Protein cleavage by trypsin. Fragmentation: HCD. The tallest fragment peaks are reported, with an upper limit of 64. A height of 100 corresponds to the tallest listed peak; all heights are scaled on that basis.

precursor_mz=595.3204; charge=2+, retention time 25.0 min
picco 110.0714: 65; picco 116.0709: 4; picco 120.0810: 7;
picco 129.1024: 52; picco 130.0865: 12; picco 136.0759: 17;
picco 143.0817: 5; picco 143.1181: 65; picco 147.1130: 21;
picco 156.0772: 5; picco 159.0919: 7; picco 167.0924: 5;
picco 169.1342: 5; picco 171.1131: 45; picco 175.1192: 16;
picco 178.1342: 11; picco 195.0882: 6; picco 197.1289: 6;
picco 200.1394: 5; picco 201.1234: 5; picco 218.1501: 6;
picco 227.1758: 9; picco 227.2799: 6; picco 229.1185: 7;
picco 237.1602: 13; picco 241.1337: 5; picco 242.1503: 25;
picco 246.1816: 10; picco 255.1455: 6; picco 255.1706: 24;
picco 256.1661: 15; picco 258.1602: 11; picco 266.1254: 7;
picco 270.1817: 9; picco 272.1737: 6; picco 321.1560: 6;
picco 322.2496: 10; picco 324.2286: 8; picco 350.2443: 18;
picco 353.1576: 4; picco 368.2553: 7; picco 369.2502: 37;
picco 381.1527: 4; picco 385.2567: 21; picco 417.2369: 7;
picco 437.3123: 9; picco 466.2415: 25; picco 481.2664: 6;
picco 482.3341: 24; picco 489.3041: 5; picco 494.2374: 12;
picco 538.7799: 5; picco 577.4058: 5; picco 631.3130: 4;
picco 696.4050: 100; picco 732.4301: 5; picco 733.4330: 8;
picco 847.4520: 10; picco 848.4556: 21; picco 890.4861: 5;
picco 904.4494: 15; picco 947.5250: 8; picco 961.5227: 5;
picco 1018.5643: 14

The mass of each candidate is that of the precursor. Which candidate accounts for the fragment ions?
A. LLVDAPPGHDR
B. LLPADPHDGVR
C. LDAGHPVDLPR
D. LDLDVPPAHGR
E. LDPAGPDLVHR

Candidate C: LDAGHPVDLPR. b and y ions that find a matching peak: 3 for A, 4 for B, 11 for C, 5 for D and 5 for E.

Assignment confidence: confident, 99%
Labelled peaks: 110.0714 (imm H) | 175.1192 (y1) | 201.1234 (a2) | 229.1185 (b2) | 255.1455 (y2-NH3) | 266.1254 (internal AGH) | 272.1737 (y2) | 381.1527 (internal DAGH) | 385.2567 (y3) | 417.2369 (y7^2+) | 466.2415 (a5) | 481.2664 (y9^2+) | 494.2374 (b5) | 538.7799 (y10^2+) | 696.4050 (y6) | 890.4861 (y8) | 961.5227 (y9)